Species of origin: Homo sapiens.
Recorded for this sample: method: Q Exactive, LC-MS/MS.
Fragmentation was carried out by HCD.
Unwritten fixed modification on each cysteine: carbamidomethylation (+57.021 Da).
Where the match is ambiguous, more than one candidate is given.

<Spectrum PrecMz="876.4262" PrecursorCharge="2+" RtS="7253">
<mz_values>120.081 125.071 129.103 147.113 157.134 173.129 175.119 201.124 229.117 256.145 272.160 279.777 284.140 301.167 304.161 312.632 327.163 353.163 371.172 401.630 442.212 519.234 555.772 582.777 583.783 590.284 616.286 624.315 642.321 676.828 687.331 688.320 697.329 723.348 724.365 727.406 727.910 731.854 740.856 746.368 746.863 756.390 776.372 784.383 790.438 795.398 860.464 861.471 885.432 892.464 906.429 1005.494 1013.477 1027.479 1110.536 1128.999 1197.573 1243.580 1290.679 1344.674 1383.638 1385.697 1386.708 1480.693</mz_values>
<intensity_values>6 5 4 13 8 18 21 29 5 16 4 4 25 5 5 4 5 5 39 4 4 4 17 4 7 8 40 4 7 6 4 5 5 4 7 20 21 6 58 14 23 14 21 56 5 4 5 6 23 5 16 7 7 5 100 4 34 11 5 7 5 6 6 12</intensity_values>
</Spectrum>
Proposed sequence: SLAPWSPQTPAPPCSR (90%)
Error: -4.7 ppm | Protein: Serine beta-lactamase-like protein LACTB, mitochondrial (LACTB, P83111) | Protein's organism: Homo sapiens | Neutral mass: 1750.838 Da | Order not shown by the fragments: S1-L2, P13-S15
Matched peaks:
  173.129 a2
  175.119 y1
  201.124 b2
  256.145 internal PW-CO
  272.160 b3
  284.140 internal PW
  353.163 internal PWS-H2O
  371.172 internal PWS
  519.234 y4
  555.772 y10^2+
  590.284 y11-H2O^2+
  616.286 y5
  624.315 b6-H2O
  642.321 b6
  687.331 y6
  697.329 internal PWSPQT
  731.854 y13-H2O^2+
  740.856 y13^2+
  776.372 y14^2+
  784.383 y7
  885.432 y8
  1013.477 y9
  1110.536 y10
  1197.573 y11
  1383.638 y12
  1480.693 y13